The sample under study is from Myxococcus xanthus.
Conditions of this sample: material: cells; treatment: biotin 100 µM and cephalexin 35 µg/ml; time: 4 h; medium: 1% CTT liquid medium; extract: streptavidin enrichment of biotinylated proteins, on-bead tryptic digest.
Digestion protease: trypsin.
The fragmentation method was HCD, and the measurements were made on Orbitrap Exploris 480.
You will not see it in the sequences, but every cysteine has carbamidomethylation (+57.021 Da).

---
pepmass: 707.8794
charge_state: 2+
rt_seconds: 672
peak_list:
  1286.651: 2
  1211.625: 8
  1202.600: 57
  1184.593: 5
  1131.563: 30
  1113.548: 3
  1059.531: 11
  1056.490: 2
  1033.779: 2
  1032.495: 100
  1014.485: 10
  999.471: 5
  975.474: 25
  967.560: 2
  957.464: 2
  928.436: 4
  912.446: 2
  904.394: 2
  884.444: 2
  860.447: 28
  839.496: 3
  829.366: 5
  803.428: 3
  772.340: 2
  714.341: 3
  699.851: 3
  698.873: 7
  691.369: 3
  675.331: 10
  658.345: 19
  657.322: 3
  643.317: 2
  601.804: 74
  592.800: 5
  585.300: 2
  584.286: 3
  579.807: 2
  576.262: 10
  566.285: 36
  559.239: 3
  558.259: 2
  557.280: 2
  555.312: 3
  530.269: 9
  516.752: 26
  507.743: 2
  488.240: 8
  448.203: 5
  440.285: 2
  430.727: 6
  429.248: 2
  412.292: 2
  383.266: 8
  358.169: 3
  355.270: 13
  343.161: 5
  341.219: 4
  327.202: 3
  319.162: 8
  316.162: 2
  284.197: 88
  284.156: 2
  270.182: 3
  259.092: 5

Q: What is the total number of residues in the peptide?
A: The peptide has 14 residues.

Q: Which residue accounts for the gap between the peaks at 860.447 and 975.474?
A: That is a gap of 115.027, so it matches asparagine (N) with deamidation (residue mass 115.027).

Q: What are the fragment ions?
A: b3 = 284.20 | y3 = 319.16 | int IAVG = 341.22 | int AVGN(+0.98) = 343.16 | a4 = 355.27 | int GN(+0.98)GK = 358.17 | b4 = 383.27 | a5 = 412.29 | y8^2 = 430.73 | b5 = 440.29 | y4 = 448.20 | y9^2 = 488.24 | y10-H2O^2 = 507.74 | y10^2 = 516.75 | b6 = 555.31 | y11-H2O^2 = 557.28 | y5-NH3 = 559.24 | y11^2 = 566.29 | y5 = 576.26 | y12-H2O^2 = 592.80 | y12^2 = 601.80 | y6-H2O = 657.32 | y13^2 = 658.35 | y6 = 675.33 | precursor-H2O^2 = 698.87 | y7 = 803.43 | b9 = 839.50 | y8 = 860.45 | y9-H2O = 957.46 | b10 = 967.56 | y9 = 975.47 | y10-H2O = 1014.49 | y10 = 1032.50 | y11-H2O = 1113.55 | y11 = 1131.56 | y12-H2O = 1184.59 | y12 = 1202.60 | b12 = 1211.63

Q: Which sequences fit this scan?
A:
  VIAVGN(+0.98)GKVQEDGK (99%)

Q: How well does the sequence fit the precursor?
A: The expected m/z is 707.8805, making the error -1.5 ppm.

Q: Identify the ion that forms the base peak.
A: What appears at m/z 1032.495 is y10, namely the last 10 residues (GNGKVQEDGK), charge 1+.

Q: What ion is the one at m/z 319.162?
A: For m/z 319.162, the assignment is y3: the last 3 residues (DGK), charge 1+.

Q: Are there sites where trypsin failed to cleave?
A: The missed-cleavage count is 1, with no cut after K8.